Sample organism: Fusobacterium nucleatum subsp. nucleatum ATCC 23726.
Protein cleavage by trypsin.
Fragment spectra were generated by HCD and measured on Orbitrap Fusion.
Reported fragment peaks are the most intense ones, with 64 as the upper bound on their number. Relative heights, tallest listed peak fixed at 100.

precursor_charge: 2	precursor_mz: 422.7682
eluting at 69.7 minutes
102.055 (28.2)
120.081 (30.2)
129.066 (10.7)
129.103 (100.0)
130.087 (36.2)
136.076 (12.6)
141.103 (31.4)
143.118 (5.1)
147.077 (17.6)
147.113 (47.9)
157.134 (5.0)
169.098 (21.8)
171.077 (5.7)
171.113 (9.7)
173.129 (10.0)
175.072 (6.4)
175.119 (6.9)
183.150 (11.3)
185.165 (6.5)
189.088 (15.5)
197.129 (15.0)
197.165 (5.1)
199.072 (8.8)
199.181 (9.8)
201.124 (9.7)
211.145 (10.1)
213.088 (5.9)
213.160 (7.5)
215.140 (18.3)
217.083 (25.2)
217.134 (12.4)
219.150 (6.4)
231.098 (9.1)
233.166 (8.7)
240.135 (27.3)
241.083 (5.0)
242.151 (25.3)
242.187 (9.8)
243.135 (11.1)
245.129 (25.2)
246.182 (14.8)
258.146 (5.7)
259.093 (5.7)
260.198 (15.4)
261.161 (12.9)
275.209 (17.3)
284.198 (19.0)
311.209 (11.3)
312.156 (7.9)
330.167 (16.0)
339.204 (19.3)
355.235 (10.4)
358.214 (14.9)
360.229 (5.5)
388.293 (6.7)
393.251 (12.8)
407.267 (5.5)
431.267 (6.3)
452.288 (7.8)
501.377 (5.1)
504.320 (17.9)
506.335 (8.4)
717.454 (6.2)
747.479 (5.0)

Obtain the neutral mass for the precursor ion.
Using (m/z − 1.00728) × 2, the mass is 843.522 Da.

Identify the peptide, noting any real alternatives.
1. QLPVFLK (prob. 98%)

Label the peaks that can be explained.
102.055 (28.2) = ?
120.081 (30.2) = immonium F
129.066 (10.7) = ?
129.103 (100.0) = y1-H2O
130.087 (36.2) = y1-NH3
136.076 (12.6) = ?
141.103 (31.4) = ?
143.118 (5.1) = ?
147.077 (17.6) = ?
147.113 (47.9) = y1
157.134 (5.0) = ?
169.098 (21.8) = ?
171.077 (5.7) = ?
171.113 (9.7) = ?
173.129 (10.0) = ?
175.072 (6.4) = ?
175.119 (6.9) = ?
183.150 (11.3) = ?
185.165 (6.5) = ?
189.088 (15.5) = ?
197.129 (15.0) = ?
197.165 (5.1) = ?
199.072 (8.8) = ?
199.181 (9.8) = ?
201.124 (9.7) = ?
211.145 (10.1) = ?
213.088 (5.9) = ?
213.160 (7.5) = ?
215.140 (18.3) = ?
217.083 (25.2) = ?
217.134 (12.4) = ?
219.150 (6.4) = ?
231.098 (9.1) = ?
233.166 (8.7) = ?
240.135 (27.3) = ?
241.083 (5.0) = ?
242.151 (25.3) = b2
242.187 (9.8) = y2-H2O
243.135 (11.1) = ?
245.129 (25.2) = ?
246.182 (14.8) = ?
258.146 (5.7) = ?
259.093 (5.7) = ?
260.198 (15.4) = y2
261.161 (12.9) = ?
275.209 (17.3) = ?
284.198 (19.0) = ?
311.209 (11.3) = a3
312.156 (7.9) = ?
330.167 (16.0) = ?
339.204 (19.3) = b3
355.235 (10.4) = ?
358.214 (14.9) = ?
360.229 (5.5) = int. VFL
388.293 (6.7) = ?
393.251 (12.8) = ?
407.267 (5.5) = y3
431.267 (6.3) = ?
452.288 (7.8) = ?
501.377 (5.1) = ?
504.320 (17.9) = ?
506.335 (8.4) = y4
717.454 (6.2) = ?
747.479 (5.0) = ?

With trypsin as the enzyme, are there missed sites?
None were missed.